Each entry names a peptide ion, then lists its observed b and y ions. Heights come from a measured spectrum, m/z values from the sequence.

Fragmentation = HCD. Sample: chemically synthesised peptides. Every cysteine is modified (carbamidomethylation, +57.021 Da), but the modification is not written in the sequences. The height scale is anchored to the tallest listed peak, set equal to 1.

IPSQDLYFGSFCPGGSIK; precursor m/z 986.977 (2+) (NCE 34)
147.113,0.11 [y1]
211.144,0.15 [b2]
260.197,0.04 [y2]
347.229,0.06 [y3]
404.250,0.10 [y4]
426.235,0.05 [b4]
461.272,0.09 [y5]
541.262,0.36 [b5]
558.325,1.00 [y6]
654.346,0.08 [b6]
718.355,0.27 [y7]
817.409,0.07 [b7]
865.424,0.11 [y8]
930.435,0.13 [y17^2+]
952.456,0.15 [y9]
1009.477,0.54 [y10]
1156.546,0.55 [y11]
1319.609,0.39 [y12]
1432.693,0.09 [y13]
1547.720,0.10 [y14]
1762.811,0.09 [y16]

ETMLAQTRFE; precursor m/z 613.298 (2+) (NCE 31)
148.060,0.12 [y1]
231.098,0.16 [b2]
295.129,0.07 [y2]
340.672,0.02 [y5^2+]
362.138,0.16 [b3]
432.732,0.02 [y7^2+]
451.230,0.08 [y3]
475.222,0.03 [b4]
498.253,0.02 [y8^2+]
546.259,0.03 [b5]
552.278,0.28 [y4]
680.336,0.52 [y5]
751.373,1.00 [y6]
864.457,0.42 [y7]
931.467,0.03 [b8]
995.498,0.22 [y8]
1078.535,0.02 [b9]
1096.546,0.01 [y9]

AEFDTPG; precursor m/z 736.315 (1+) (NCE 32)
173.092,1.00 [y2]
201.087,0.56 [b2]
274.140,0.25 [y3]
348.155,0.13 [b3]
463.182,0.11 [b4]
536.235,0.05 [y5]
564.230,0.21 [b5]

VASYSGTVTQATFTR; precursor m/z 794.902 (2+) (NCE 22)
258.145,0.14 [b3]
276.167,0.14 [y2]
423.235,0.21 [y3]
508.240,0.14 [b5]
524.283,0.21 [y4]
595.320,0.21 [y5]
666.333,0.29 [y12^2+]
709.849,0.50 [y13^2+]
723.378,0.21 [y6]
745.368,0.14 [y14^2+]
765.378,0.14 [b8]
824.426,1.00 [y7]
923.495,0.36 [y8]
1024.542,0.21 [y9]
1081.564,0.57 [y10]
1168.596,0.57 [y11]
1331.659,0.14 [y12]

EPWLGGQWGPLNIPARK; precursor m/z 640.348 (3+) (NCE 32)
147.113,0.03 [y1]
227.103,0.03 [b2]
236.156,0.05 [y4^2+]
292.698,0.01 [y5^2+]
303.214,0.01 [y2]
374.251,0.04 [y3]
413.182,0.03 [b3]
454.787,0.18 [y8^2+]
471.304,0.96 [y4]
483.298,0.19 [y9^2+]
526.266,0.04 [b4]
576.338,0.22 [y10^2+]
584.388,0.18 [y5]
668.878,0.18 [y12^2+]
697.389,1.00 [y13^2+]
698.431,0.44 [y6]
753.931,0.41 [y14^2+]
768.367,0.10 [b7]
811.515,0.11 [y7]
846.970,0.21 [y15^2+]
908.568,0.43 [y8]
954.447,0.01 [b8]
965.589,0.45 [y9]
1011.468,0.11 [b9]
1151.668,0.15 [y10]

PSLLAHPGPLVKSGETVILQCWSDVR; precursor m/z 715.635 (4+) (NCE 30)
175.119,0.14 [y1]
185.092,0.09 [b2]
274.187,0.74 [y2]
298.176,0.08 [b3]
310.182,0.02 [b6^2+]
387.219,0.04 [b8^2+]
389.214,0.08 [y3]
411.260,0.05 [b4]
411.682,0.07 [y6^2+]
475.711,0.04 [y7^2+]
476.246,0.34 [y4]
482.297,0.10 [b5]
492.287,0.02 [b10^2+]
528.963,0.04 [b16^3+]
532.253,0.04 [y8^2+]
541.821,0.04 [b11^2+]
561.986,0.20 [b17^3+]
599.680,0.08 [b18^3+]
605.869,0.04 [b12^2+]
619.356,0.43 [b6]
637.375,0.03 [b19^3+]
662.326,0.53 [y5]
677.896,0.01 [b14^2+]
733.405,0.01 [b21^3+]
742.417,0.09 [b15^2+]
773.430,0.04 [b8]
792.941,0.15 [b16^2+]
822.356,1.00 [y6]
842.475,0.61 [b17^2+]
899.017,0.58 [b18^2+]
950.415,0.67 [y7]
955.559,0.12 [b19^2+]
983.567,0.05 [b10]
1019.588,0.06 [b20^2+]
1063.499,0.38 [y8]
1082.636,0.17 [b11]
1121.089,0.02 [y20^2+]
1176.583,0.11 [y9]
1210.731,0.03 [b12]

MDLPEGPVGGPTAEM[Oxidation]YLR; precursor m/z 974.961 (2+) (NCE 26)
175.119,0.03 [y1]
247.075,0.09 [b2]
360.159,0.04 [b3]
451.266,0.03 [y3]
457.212,0.03 [b4]
586.254,0.03 [b5]
643.276,0.03 [b6]
653.827,0.05 [y12^2+]
682.337,0.13 [y13^2+]
727.344,0.04 [y5]
795.385,1.00 [y15^2+]
839.397,0.06 [b8]
851.927,0.19 [y16^2+]
996.482,0.10 [y8]
1053.503,0.11 [y9]
1110.525,0.30 [y10]
1306.646,0.17 [y12]
1363.667,0.13 [y13]
1492.710,0.03 [y14]
1589.763,0.07 [y15]

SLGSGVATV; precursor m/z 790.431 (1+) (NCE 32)
201.123,0.62 [b2]
219.134,0.65 [y2]
258.145,0.67 [b3]
290.171,0.30 [y3]
345.177,0.43 [b4]
402.198,0.80 [b5]
501.267,0.83 [b6]
572.304,1.00 [b7]

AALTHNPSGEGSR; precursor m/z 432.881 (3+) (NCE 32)
143.081,0.29 [b2]
175.119,0.07 [y1]
256.166,0.01 [b3]
262.151,0.02 [y2]
319.172,0.29 [y3]
345.164,0.08 [y7^2+]
402.186,0.02 [y8^2+]
448.215,0.09 [y4]
470.715,0.28 [y9^2+]
494.272,0.03 [b5]
505.237,0.64 [y5]
521.239,0.16 [y10^2+]
577.781,0.11 [y11^2+]
592.269,0.21 [y6]
608.315,0.15 [b6]
613.300,0.08 [y12^2+]
689.321,1.00 [y7]
803.364,0.44 [y8]
940.423,0.05 [y9]
1041.471,0.02 [y10]

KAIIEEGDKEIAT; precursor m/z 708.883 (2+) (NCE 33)
120.066,0.25 [y1]
191.103,0.28 [y2]
200.139,0.43 [b2]
304.187,0.04 [y3]
313.223,0.98 [b3]
426.307,0.74 [b4]
492.772,0.06 [b9^2+]
555.350,0.32 [b5]
557.293,1.00 [b10^2+]
561.324,0.11 [y5]
613.835,0.40 [b11^2+]
649.354,0.21 [b12^2+]
676.351,0.04 [y6]
684.393,0.26 [b6]
733.373,0.11 [y7]
741.414,0.08 [b7]
856.441,0.49 [b8]
862.415,0.09 [y8]
984.536,0.23 [b9]
991.458,0.15 [y9]
1104.542,0.13 [y10]
1113.579,0.28 [b10]
1217.626,0.08 [y11]
1226.663,0.08 [b11]
1288.663,0.04 [y12]

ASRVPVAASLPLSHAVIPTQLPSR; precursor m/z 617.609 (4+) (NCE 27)
159.076,0.01 [b2]
175.119,0.02 [y1]
180.106,0.03 [y3^2+]
236.648,0.02 [y4^2+]
256.153,0.09 [b5^2+]
305.687,0.05 [b6^2+]
341.206,0.10 [b7^2+]
359.204,0.27 [y3]
376.724,0.14 [b8^2+]
399.727,0.54 [y7^2+]
414.246,0.04 [b4]
420.240,0.19 [b9^2+]
456.269,0.07 [y8^2+]
472.288,0.15 [y4]
476.782,0.07 [b10^2+]
486.612,0.01 [b15^3+]
505.960,0.02 [y14^3+]
600.346,0.17 [y5]
609.851,0.04 [y11^2+]
610.367,0.17 [b6]
653.367,0.03 [y12^2+]
681.404,0.16 [b7]
685.397,0.01 [y20^3+]
693.896,0.03 [b14^2+]
701.394,0.12 [y6]
709.909,0.02 [y13^2+]
718.420,0.20 [y21^3+]
729.415,0.29 [b15^2+]
752.441,0.09 [b8]
758.436,1.00 [y14^2+]
770.453,0.02 [y22^3+]
778.949,0.69 [b16^2+]
798.447,0.61 [y7]
799.464,0.26 [y23^3+]
814.978,0.06 [y15^2+]
835.491,0.52 [b17^2+]
839.473,0.22 [b9]
858.494,0.14 [y16^2+]
894.012,0.05 [y17^2+]
911.531,0.08 [y8]
929.531,0.06 [y18^2+]
934.541,0.01 [b19^2+]
952.557,0.12 [b10]
998.571,0.02 [b20^2+]
1010.599,0.05 [y9]
1081.636,0.03 [y10]

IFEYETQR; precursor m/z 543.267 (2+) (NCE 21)
175.119,0.02 [y1]
261.160,0.64 [b2]
303.178,0.02 [y2]
390.202,0.20 [b3]
404.225,0.08 [y3]
413.190,0.03 [y6^2+]
486.725,0.17 [y7^2+]
533.268,0.14 [y4]
553.266,0.03 [b4]
682.308,0.02 [b5]
696.331,0.41 [y5]
825.374,1.00 [y6]
972.442,0.22 [y7]

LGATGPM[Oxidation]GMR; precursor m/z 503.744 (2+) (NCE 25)
171.113,0.43 [b2]
175.119,0.09 [y1]
242.150,0.30 [b3]
304.138,0.09 [y5^2+]
306.159,0.01 [y2]
332.649,0.17 [y6^2+]
343.198,0.22 [b4]
363.181,0.11 [y3]
383.173,0.59 [y7^2+]
400.219,0.11 [b5]
418.691,0.27 [y8^2+]
447.202,0.11 [y9^2+]
510.216,0.02 [y4]
607.269,0.52 [y5]
644.307,0.02 [b7]
664.291,1.00 [y6]
701.329,0.06 [b8]
765.338,0.53 [y7]
836.375,0.22 [y8]
893.397,0.60 [y9]

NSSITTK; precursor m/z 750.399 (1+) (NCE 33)
147.113,0.34 [y1]
202.082,0.77 [b2]
248.160,0.32 [y2]
289.114,0.25 [b3]
349.208,1.00 [y3]
402.198,0.09 [b4]
462.292,0.22 [y4]
503.246,0.16 [b5]
549.324,0.24 [y5]
604.294,0.03 [b6]
636.356,0.12 [y6]